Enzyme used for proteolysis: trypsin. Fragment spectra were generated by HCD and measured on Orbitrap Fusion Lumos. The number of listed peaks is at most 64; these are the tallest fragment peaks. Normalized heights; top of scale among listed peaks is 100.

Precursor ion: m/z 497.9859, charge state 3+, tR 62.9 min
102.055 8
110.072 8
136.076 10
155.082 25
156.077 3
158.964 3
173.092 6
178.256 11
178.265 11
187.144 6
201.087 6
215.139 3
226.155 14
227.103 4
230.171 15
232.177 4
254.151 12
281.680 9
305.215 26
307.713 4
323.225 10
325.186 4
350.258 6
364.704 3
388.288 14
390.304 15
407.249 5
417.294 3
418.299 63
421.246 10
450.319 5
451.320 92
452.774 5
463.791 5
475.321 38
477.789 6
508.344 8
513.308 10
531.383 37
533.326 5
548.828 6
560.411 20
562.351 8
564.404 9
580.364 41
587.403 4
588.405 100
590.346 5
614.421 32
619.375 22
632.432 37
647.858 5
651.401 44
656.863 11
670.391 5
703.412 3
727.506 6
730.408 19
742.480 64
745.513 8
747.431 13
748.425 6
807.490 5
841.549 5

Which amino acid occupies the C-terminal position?
K (lysine).

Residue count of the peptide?
It has 9 residues.

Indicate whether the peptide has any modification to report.
Yes, it bears a TMTpro tag on the N-terminus and a TMTpro tag on K9.

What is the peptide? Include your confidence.
(tmtpro)-IGLPGVAEK(tmtpro)
Estimated probability: 0.99

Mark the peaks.
102.06 = imm(E), 155.08 = int PG, 173.09 = int AE-CO, 201.09 = int AE, 254.15 = int PGV, 281.68 = y(2)-H2O^2+, 305.22 = tag ion, 325.19 = int GLPG, 390.30 = a(1), 418.30 = b(1), 451.32 = y(1), 452.77 = y(6)^2+, 475.32 = b(2), 560.41 = a(3), 562.35 = y(2)-H2O, 580.36 = y(2), 588.41 = b(3), 651.40 = y(3), 742.48 = b(5), 807.49 = y(5), 841.55 = b(6)

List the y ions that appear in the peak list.
y1, y2, y3, y5 and y6.

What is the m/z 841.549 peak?
m/z 841.549: b(6), the first 6 residues (IGLPGV), charge 1+.